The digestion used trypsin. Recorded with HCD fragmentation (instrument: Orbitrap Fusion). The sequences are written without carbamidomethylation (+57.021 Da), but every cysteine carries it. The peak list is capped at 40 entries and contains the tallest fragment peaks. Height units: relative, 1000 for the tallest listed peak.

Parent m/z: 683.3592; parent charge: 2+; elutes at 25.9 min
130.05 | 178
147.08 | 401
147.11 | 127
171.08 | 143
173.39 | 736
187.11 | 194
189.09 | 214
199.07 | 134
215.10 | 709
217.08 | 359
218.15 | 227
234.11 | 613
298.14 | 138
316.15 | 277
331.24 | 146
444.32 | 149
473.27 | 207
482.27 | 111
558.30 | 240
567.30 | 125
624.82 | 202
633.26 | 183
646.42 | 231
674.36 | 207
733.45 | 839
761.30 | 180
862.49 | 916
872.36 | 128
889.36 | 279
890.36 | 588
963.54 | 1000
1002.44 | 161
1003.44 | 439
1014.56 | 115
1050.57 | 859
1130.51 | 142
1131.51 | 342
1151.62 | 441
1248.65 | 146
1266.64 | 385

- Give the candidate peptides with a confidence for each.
  VN[Deamidated]TSTESTTLLAK, high

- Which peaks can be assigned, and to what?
  y(1)+ 147.11, y(2)+ 218.15, y(3)+ 331.24, y(4)+ 444.32, y(6)+ 646.42, y(7)+ 733.45, y(8)+ 862.49, y(9)+ 963.54, y(9)++ 482.27, y(10)+ 1050.57, y(11)+ 1151.62, y(12)+ 1266.64, b(2)+ 215.10, b(3)+ 316.15, y(9)-H2O++ 473.27, y(11)-H2O++ 567.30, y(12)-H2O++ 624.82, b(3)-H2O+ 298.14, a(2)+ 187.11, precursor-H2O++ 674.36, int TS-H2O 171.08, int TS 189.09, int N[Deamidated]T-H2O 199.07, int N[Deamidated]T 217.08

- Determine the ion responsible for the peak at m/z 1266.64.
  Peak at m/z 1266.64, assigned y(12)+: the last 12 residues (NTSTESTTLLAK), charge 1+.

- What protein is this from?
  Lipoprotein (FEAC_28390, A0A0D8FR37), residues 35 to 47.